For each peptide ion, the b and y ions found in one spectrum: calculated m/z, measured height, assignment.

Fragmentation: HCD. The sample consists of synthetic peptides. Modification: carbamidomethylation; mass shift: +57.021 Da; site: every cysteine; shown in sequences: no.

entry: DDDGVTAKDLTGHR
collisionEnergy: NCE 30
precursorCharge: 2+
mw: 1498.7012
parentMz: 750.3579
mz: [175.119, 403.110, 413.730, 470.247, 499.773, 577.817, 583.331, 635.331, 692.844, 698.358, 826.453, 897.490, 917.385, 998.538]
h: [33, 50, 8, 17, 50, 67, 33, 50, 33, 50, 50, 42, 17, 100]
ion: ["y1", "b4", "y7++", "y4", "y9++", "y11++", "y5", "y12++", "y13++", "y6", "y7", "y8", "b9", "y9"]

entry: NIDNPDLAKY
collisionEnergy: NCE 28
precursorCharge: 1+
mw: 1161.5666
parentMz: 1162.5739
mz: [228.134, 310.176, 343.161, 381.213, 457.204, 494.297, 554.257, 669.284, 706.377, 782.368, 820.420, 853.405, 935.447, 981.500, 1048.531]
h: [13, 12, 6, 9, 34, 19, 6, 30, 100, 42, 62, 75, 27, 27, 3]
ion: ["b2", "y2", "b3", "y3", "b4", "y4", "b5", "b6", "y6", "b7", "y7", "b8", "y8", "b9", "y9"]

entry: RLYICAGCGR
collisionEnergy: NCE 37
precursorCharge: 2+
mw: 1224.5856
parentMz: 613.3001
mz: [175.119, 232.140, 270.192, 433.256, 449.193, 520.230, 546.340, 680.260, 706.370, 777.408, 793.344, 834.429, 956.408, 994.460, 1051.481, 1069.492]
h: [88, 24, 7, 20, 20, 25, 40, 79, 34, 24, 47, 53, 100, 17, 19, 87]
ion: ["y1", "y2", "b2", "b3", "y4", "y5", "b4", "y6", "b5", "b6", "y7", "b7", "y8", "b8", "b9", "y9"]

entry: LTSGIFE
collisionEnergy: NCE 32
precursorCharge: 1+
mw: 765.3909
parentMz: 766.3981
mz: [148.060, 215.139, 295.129, 359.193, 408.213, 472.277]
h: [6, 35, 100, 82, 8, 17]
ion: ["y1", "b2", "y2", "b4", "y3", "b5"]

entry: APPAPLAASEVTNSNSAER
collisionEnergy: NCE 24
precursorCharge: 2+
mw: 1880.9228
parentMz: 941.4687
mz: [169.097, 175.119, 266.150, 304.162, 337.187, 375.199, 434.240, 462.231, 547.324, 576.274, 618.361, 663.306, 689.398, 773.379, 776.430, 777.349, 857.424, 878.396, 905.473, 905.950, 977.465, 1004.541, 1105.589, 1106.507, 1193.539, 1219.632, 1264.576, 1335.614, 1448.698, 1545.750, 1616.787, 1707.818, 1713.840]
h: [44, 6, 32, 2, 80, 2, 4, 2, 12, 3, 22, 5, 20, 42, 6, 7, 42, 18, 7, 100, 15, 9, 2, 9, 25, 1, 23, 15, 4, 72, 6, 2, 41]
ion: ["b2", "y1", "b3", "y2", "b4", "y3", "b5", "y4", "b6", "y5", "b7", "y6", "b8", "y15++", "b9", "y7", "y17++", "y8", "b10", "y18++", "y9", "b11", "b12", "y10", "y11", "b13", "y12", "y13", "y14", "y15", "y16", "b18", "y17"]

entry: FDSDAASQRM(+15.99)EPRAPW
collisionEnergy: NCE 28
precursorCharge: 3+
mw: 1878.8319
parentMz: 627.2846
mz: [263.103, 302.150, 350.135, 465.162, 529.764, 536.199, 593.793, 626.341, 637.309, 672.828, 708.346, 765.860, 789.852, 809.376, 866.889]
h: [49, 3, 5, 4, 2, 2, 3, 11, 16, 26, 34, 21, 1, 100, 47]
ion: ["b2", "y2", "b3", "b4", "y8++", "b5", "y9++", "y5", "y10++", "y11++", "y12++", "y13++", "b14++", "y14++", "y15++"]

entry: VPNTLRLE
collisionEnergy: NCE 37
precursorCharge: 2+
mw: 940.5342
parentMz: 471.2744
mz: [148.060, 197.128, 261.145, 311.171, 417.246, 421.740, 530.330, 631.377, 745.420, 842.473]
h: [3, 4, 3, 1, 10, 13, 16, 47, 100, 29]
ion: ["y1", "b2", "y2", "b3", "y3", "y7++", "y4", "y5", "y6", "y7"]

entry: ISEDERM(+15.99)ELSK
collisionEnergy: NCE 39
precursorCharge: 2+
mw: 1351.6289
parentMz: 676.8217
mz: [147.113, 201.123, 234.145, 312.157, 347.229, 439.190, 445.193, 454.729, 476.271, 503.711, 512.242, 574.235, 576.764, 620.280, 730.337, 877.372, 908.451, 1006.415, 1023.478, 1119.499, 1152.520, 1206.531, 1239.552]
h: [70, 37, 100, 10, 21, 2, 2, 9, 8, 2, 2, 2, 7, 21, 16, 6, 12, 42, 8, 8, 3, 2, 16]
ion: ["y1", "b2", "y2", "y5++", "y3", "b7++", "b4", "y7++", "y4", "b8++", "y8++", "b5", "y9++", "y10++", "b6", "b7", "y7", "b8", "y8", "b9", "y9", "b10", "y10"]